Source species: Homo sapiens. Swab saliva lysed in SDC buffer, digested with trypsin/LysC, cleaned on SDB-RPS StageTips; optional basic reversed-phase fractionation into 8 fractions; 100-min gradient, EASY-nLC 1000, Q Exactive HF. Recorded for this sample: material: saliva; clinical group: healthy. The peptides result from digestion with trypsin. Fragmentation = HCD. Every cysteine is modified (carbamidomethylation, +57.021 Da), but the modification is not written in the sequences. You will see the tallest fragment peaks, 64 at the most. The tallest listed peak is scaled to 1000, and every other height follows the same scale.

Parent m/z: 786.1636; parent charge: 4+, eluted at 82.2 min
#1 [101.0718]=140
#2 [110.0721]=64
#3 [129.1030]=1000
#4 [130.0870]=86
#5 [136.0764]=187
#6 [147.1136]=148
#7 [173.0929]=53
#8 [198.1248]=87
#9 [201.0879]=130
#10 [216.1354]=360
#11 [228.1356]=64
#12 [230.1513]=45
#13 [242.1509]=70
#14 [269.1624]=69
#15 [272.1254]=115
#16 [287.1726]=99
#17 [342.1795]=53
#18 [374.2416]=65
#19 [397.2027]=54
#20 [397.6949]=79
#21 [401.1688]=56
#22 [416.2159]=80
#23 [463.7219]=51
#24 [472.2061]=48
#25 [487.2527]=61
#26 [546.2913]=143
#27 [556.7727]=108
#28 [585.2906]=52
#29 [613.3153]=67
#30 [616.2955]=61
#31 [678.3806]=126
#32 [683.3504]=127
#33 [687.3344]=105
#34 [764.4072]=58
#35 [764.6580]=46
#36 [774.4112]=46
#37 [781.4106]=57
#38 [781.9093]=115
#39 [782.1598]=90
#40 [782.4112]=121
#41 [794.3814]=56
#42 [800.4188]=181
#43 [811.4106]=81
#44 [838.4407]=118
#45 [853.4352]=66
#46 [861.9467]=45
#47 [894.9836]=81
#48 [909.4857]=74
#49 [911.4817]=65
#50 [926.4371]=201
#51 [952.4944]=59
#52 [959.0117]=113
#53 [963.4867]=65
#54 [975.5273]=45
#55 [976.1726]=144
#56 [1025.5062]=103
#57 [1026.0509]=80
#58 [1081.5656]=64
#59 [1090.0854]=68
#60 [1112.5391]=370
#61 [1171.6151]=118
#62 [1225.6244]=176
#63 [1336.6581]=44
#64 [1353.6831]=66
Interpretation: SKAEAEALYQTKVQQLQISVDQHGDNLK - 0.99
Mods: none | Theoretical neutral mass: 3140.6102 Da | Precursor error: +4.8 ppm | Explained intensity: 97% | Species: Homo sapiens | Neutral mass: 3140.625 Da | Order not shown by the fragments: G24-D25, N26-L27
Fragment annotation:
| m/z | ion |
|---|---|
| 101.0718 | imm. Q |
| 110.0721 | imm. H |
| 129.1030 | y1-H2O |
| 130.0870 | y1-NH3 |
| 136.0764 | imm. Y |
| 147.1136 | y1 |
| 173.0929 | internal AE-CO |
| 198.1248 | b2-H2O |
| 201.0879 | internal AE |
| 216.1354 | b2 |
| 228.1356 | internal VQ |
| 230.1513 | internal TK |
| 242.1509 | internal QL |
| 269.1624 | b3-H2O |
| 272.1254 | internal AEA |
| 287.1726 | b3 |
| 342.1795 | y6²⁺ |
| 374.2416 | y3 |
| 397.2027 | y7-H2O²⁺ |
| 397.6949 | y7-NH3²⁺ |
| 401.1688 | internal AEAE |
| 416.2159 | b4 |
| 463.7219 | y8²⁺ |
| 487.2527 | b5 |
| 546.2913 | y5 |
| 556.7727 | y10²⁺ |
| 613.3153 | y11²⁺ |
| 616.2955 | b6 |
| 683.3504 | y6 |
| 687.3344 | b7 |
| 764.4072 | y27⁴⁺ |
| 764.6580 | y27⁴⁺ isotope |
| 774.4112 | b14²⁺ |
| 781.4106 | y20³⁺ |
| 781.9093 | parent-NH3⁴⁺ |
| 782.1598 | parent-NH3⁴⁺ isotope |
| 782.4112 | b8-H2O |
| 794.3814 | y7-NH3 |
| 800.4188 | b8 |
| 811.4106 | y7 |
| 838.4407 | b15²⁺ |
| 853.4352 | y15-NH3²⁺ |
| 861.9467 | y15²⁺ |
| 894.9836 | b16²⁺ |
| 909.4857 | y24³⁺ |
| 911.4817 | y16²⁺ |
| 926.4371 | y8 |
| 952.4944 | y25³⁺ |
| 959.0117 | b17²⁺ |
| 963.4867 | b9 |
| 975.5273 | y17²⁺ |
| 976.1726 | y26³⁺ |
| 1025.5062 | y9 |
| 1026.0509 | y18²⁺ |
| 1081.5656 | y19-NH3²⁺ |
| 1090.0854 | y19²⁺ |
| 1112.5391 | y10 |
| 1171.6151 | y20²⁺ |
| 1225.6244 | y11 |
| 1336.6581 | y12-NH3 |
| 1353.6831 | y12 |